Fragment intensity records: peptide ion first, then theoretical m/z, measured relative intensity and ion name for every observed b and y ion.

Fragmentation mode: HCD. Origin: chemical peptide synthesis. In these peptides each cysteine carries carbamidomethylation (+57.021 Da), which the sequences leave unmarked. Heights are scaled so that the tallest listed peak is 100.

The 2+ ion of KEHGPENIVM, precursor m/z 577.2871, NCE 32
150.058 34 y1
249.127 36 y2
258.145 5 b2
395.204 11 b3
396.685 66 b7²⁺
452.225 6 b4
453.227 100 b8²⁺
502.762 15 b9²⁺
678.321 11 b6
792.363 79 b7
905.448 81 b8
1004.516 18 b9

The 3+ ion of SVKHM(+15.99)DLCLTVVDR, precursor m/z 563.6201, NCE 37
175.119 50 y1
187.108 10 b2
226.634 1 b4²⁺
244.645 1 y4²⁺
290.146 7 y2
300.152 1 b5²⁺
315.203 1 b3
357.666 21 b6²⁺
389.214 38 y3
414.208 6 b7²⁺
452.262 4 b4
488.283 47 y4
494.223 7 b8²⁺
550.765 1 b9²⁺
589.330 100 y5
599.297 3 b5
687.829 2 y11²⁺
702.414 43 y6
714.324 10 b6
751.876 2 y12²⁺
827.408 7 b7
862.445 25 y7
975.529 3 y8
987.439 3 b8
1090.556 3 y9
1100.523 1 b9

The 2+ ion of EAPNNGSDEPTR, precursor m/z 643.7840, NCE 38
175.119 22 y1
373.219 75 y3
502.262 77 y4
543.744 36 y10²⁺
617.289 22 y5
704.321 45 y6
761.342 100 y7
875.385 85 y8
989.428 75 y9
1086.481 32 y10

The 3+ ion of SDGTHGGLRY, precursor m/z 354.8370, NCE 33
182.081 5 y1
203.066 5 b2
338.182 4 y2
351.688 50 y6²⁺
430.722 6 y8²⁺
451.266 2 y3
488.236 3 y9²⁺
508.288 14 y4
565.309 100 y5
702.368 18 y6
803.416 1 y7

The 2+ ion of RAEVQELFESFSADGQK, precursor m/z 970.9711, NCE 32
147.113 39 y1
228.146 4 b2
275.171 9 y2
332.193 100 y3
357.188 18 b3
447.220 31 y4
456.257 9 b4
487.259 4 b8²⁺
518.257 20 y5
551.780 5 b9²⁺
584.315 14 b5
595.296 4 b10²⁺
605.289 27 y6
712.346 2 b12²⁺
713.358 39 b6
752.357 10 y7
826.442 39 b7
833.889 2 b15²⁺
839.389 20 y8
968.432 12 y9
973.510 33 b8
1102.553 41 b9
1115.500 10 y10
1189.585 19 b10
1228.584 5 y11
1336.653 17 b11
1357.627 3 y12
1423.685 13 b12
1494.722 12 b13
1584.754 4 y14
1609.749 52 b14
1666.771 12 b15
1794.829 10 b16